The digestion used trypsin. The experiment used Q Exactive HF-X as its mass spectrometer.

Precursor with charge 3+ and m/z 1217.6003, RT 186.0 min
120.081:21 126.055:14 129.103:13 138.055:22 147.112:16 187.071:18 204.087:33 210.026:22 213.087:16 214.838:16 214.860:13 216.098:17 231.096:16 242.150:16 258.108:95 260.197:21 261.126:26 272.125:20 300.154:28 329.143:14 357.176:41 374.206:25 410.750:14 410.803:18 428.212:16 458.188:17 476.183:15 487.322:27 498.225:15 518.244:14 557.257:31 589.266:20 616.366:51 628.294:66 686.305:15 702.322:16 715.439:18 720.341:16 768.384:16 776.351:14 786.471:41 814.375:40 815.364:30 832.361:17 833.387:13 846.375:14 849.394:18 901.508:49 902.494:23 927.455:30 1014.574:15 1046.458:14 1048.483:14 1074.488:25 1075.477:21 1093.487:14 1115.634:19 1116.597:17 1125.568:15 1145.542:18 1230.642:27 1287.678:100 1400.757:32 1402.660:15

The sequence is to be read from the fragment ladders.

The precursor sits at m/z 1217.6003 with charge 3+, so the neutral mass is 3649.779 Da.

Stepping through the y ions from the C-terminus, beginning from water plus a proton (19.018):
y1 147.112: +128.094 = K
y2 260.197: +113.085 = L/I
y4 487.322: +227.125 = a mass that would fit A + R, or L/I + N, or Q + V
y5 616.366: +129.044 = E
y6 715.439: +99.073 = V
y7 786.471: +71.032 = A
y8 901.508: +115.037 = D
y9 1014.574: +113.066 = L/I
y10 1115.634: +101.060 = T
y11 1230.642: +115.008 = D
y12 1287.678: +57.036 = G
y13 1400.757: +113.079 = L/I
Delta mass, final y ion to intact peptide (MH+): 2250.03 = residues left unassigned

b series, reading in from the N-terminus, initial value a proton (1.007):
b? 187.071: +186.064 = a mass that would fit W, or A + D, or E + G
b? 258.108: +71.037 = A
b? 357.176: +99.068 = V
b? 428.212: +71.036 = A
b? 557.257: +129.045 = E
b? 628.294: +71.037 = A
b? 814.375: +186.081 = W
b? 927.455: +113.080 = L/I
b? 1074.488: +147.033 = M(+15.99)
b? 1145.542: +71.054 = A

Across the two ladders, b 1145.542 to the complement of y 1400.757: 1105.49 = residues left unassigned

The steps fix [gap 186.064]AVAEAWLM(+15.99)A[gap 1105.49]LGDTLDAVE[gap 227.125]LK, where a mass stands for residues that they leave open. Mass does not tell L from I, so L stands for either.

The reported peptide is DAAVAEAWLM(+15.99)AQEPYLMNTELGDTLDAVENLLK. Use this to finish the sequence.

186.064 = DA (calculated 186.064)
1105.49 = QEPYLMNTE (calculated 1105.475)
227.125 = NL (calculated 227.127)
Whole peptide: calculated 3649.753 Da, measured 3649.779.

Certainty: 85%
What each peak is: 147.112 [y1] | 260.197 [y2] | 487.322 [y4] | 616.366 [y5] | 715.439 [y6] | 786.471 [y7] | 901.508 [y8] | 1014.574 [y9] | 1115.634 [y10] | 1230.642 [y11] | 1287.678 [y12] | 1400.757 [y13] | 187.071 [b2] | 258.108 [b3] | 357.176 [b4] | 428.212 [b5] | 557.257 [b6] | 628.294 [b7] | 814.375 [b8] | 927.455 [b9] | 1074.488 [b10] | 1145.542 [b11] | 129.103 [y1-H2O] | 213.087 [internal TE-H2O] | 216.098 [internal NT] | 231.096 [internal TE] | 242.150 [internal AAV] | 261.126 [internal LM(+15.99)] | 272.125 [internal AEA] | 300.154 [internal VAE] | 329.143 [internal AQE] | 374.206 [internal PYL] | 476.183 [internal M(+15.99)AQE] | 518.244 [internal AWLM(+15.99)] | 720.341 [internal PYLMNT]